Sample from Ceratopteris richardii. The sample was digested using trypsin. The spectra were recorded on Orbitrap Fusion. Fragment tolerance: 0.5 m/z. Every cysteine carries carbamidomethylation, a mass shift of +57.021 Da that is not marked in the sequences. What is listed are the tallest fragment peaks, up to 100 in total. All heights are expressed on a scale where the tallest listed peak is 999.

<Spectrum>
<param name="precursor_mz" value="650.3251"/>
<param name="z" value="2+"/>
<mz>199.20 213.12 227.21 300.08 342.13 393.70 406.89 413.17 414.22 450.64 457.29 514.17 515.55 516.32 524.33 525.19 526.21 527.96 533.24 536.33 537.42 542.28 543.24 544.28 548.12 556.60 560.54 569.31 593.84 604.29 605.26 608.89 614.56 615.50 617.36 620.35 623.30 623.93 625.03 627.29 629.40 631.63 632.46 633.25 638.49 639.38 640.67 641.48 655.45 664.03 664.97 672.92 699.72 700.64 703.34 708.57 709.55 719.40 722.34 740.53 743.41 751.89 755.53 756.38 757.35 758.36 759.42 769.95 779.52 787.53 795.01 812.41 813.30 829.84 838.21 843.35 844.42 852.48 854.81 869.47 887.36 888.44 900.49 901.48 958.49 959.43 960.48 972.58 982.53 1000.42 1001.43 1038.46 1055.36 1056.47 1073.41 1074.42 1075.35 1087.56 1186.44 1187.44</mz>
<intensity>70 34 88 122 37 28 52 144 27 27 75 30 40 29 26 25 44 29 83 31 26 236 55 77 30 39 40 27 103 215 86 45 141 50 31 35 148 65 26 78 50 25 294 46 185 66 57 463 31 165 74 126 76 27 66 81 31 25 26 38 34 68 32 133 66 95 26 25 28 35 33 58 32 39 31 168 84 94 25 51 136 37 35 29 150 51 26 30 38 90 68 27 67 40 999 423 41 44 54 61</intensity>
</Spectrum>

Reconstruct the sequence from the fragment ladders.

The precursor has m/z 650.3251 and charge 2+, which gives a neutral mass of 1298.636 Da.

In the y series, reading runs from the C-terminus and begins at water plus a proton (19.018):
y2 213.12: +194.10 = tentatively G + H, or P + P, order unknown
y3 300.08: +86.96 = S
y4 413.17: +113.09 = L/I
y5 542.28: +129.11 = E
y7 756.38: +214.10 = tentatively D + V, or L/I + T, order unknown
y8 843.35: +86.97 = S
y9 958.49: +115.14 = D
y10 1073.41: +114.92 = D
y11 1186.44: +113.03 = L/I
Delta (MH+ - last y): 113.20 = L/I

Beginning at a proton (1.007), read the b ions from the N-terminus:
b2 227.21: +226.20 = tentatively E + P, or L/I + L/I, order unknown
b3 342.13: +114.92 = D
b4 457.29: +115.16 = D
b5 544.28: +86.99 = S
b7 758.36: +214.08 = tentatively D + V, or L/I + T, order unknown
b8 887.36: +129.00 = E
b9 1000.42: +113.06 = L/I
b10 1087.56: +87.14 = S
From the final b ion to the full peptide (MH+, water subtracted): 194.07 = tentatively G + H, or P + P, order unknown

These steps get as far as LLDDS(214.08 Da)ELS(194.10 Da), leaving the gaps open. Read L as L or I.

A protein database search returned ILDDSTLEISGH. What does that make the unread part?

Gap 214.08 -> TL (214.132)
Gap 194.10 -> GH (194.080)
Whole peptide: calculated 1298.635 Da, measured 1298.636.

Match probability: 99%
Ions assigned: 199.20 -> a2 | 213.12 -> y2 | 227.21 -> b2 | 300.08 -> y3 | 342.13 -> b3 | 413.17 -> y4 | 414.22 -> y4 M+1 | 457.29 -> b4 | 526.21 -> b5-H2O | 542.28 -> y5 | 543.24 -> y5 M+1 | 544.28 -> b5 | 593.84 -> y11^2 | 627.29 -> b6-H2O | 641.48 -> precursor-H2O^2 | 756.38 -> y7 | 757.35 -> y7 M+1 | 758.36 -> b7 | 759.42 -> b7 M+1 | 843.35 -> y8 | 844.42 -> y8 M+1 | 869.47 -> b8-H2O | 887.36 -> b8 | 888.44 -> b8 M+1 | 958.49 -> y9 | 959.43 -> y9 M+1 | 982.53 -> b9-H2O | 1000.42 -> b9 | 1001.43 -> b9 M+1 | 1073.41 -> y10 | 1074.42 -> y10 M+1 | 1087.56 -> b10 | 1186.44 -> y11